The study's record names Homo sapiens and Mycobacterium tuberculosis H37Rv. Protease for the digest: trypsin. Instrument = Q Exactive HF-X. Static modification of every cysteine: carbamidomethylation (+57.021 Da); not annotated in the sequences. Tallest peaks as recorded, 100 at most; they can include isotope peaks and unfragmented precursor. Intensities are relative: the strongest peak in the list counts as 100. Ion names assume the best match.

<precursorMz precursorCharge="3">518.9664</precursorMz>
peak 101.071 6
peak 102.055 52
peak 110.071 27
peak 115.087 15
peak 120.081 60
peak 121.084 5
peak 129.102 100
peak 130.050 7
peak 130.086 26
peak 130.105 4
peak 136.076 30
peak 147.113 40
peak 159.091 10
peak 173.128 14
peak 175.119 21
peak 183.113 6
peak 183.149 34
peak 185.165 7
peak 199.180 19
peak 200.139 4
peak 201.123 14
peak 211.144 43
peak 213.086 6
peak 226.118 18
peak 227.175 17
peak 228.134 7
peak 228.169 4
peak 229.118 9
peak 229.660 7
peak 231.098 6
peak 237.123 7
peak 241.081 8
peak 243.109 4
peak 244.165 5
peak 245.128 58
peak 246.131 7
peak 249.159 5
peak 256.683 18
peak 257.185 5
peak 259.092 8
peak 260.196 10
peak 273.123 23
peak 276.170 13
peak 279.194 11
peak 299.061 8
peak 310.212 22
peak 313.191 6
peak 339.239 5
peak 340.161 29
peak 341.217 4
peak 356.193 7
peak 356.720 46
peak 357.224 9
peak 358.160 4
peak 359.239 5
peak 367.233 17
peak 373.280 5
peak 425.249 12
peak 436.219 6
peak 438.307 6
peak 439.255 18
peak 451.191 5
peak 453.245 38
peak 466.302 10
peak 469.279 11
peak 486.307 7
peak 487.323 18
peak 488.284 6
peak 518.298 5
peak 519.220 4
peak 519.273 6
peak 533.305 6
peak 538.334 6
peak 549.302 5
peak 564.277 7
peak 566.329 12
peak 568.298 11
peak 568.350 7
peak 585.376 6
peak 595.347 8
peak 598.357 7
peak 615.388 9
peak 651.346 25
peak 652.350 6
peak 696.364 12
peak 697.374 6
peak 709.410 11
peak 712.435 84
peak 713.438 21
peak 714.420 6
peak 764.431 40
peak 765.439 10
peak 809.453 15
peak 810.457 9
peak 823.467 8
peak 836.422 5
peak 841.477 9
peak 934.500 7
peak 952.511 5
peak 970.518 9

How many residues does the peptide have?
Length: 13 residues.

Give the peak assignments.
y1 +K = 147.11; y2 +I = 260.20; y3 +L = 373.28; y4 +N = 487.32; y4^2 = 244.17; y5 +Q = 615.39; y6 +P = 712.44; y6^2 = 356.72; y7 +E = 841.48; y8 +E = 970.52; b2 +FK = 276.17; b4 +PL = 486.31; b5 +V = 585.38; b6 +E = 714.42; y1-H2O = 129.10; y1-NH3 = 130.09; y5-NH3 = 598.36; y7-H2O = 823.47; y8-H2O = 952.51; b3-NH3 = 356.19; b4-NH3 = 469.28; b5-NH3 = 568.35; int(PLV) = 310.21; int(KPL) = 339.24; int(PQN) = 340.16; int(NLI) = 341.22; int(VEE) = 358.16; int(KPLV) = 438.31; int(PLVE) = 439.26; int(PQNL) = 453.25; int(PQNLI) = 566.33; int(PLVEE) = 568.30; Q immonium = 101.07; E immonium = 102.06; F immonium = 120.08; F immonium M+1 = 121.08; y1-H2O M+1 = 130.11; y6^2 M+1 = 357.22; y6 M+1 = 713.44

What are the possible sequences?
#1 FKPLVEEPQNLIK, secure, 99%

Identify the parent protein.
Albumin (ALB, P02768, Homo sapiens), residues 401 to 413.

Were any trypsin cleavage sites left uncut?
Missed sites: 0.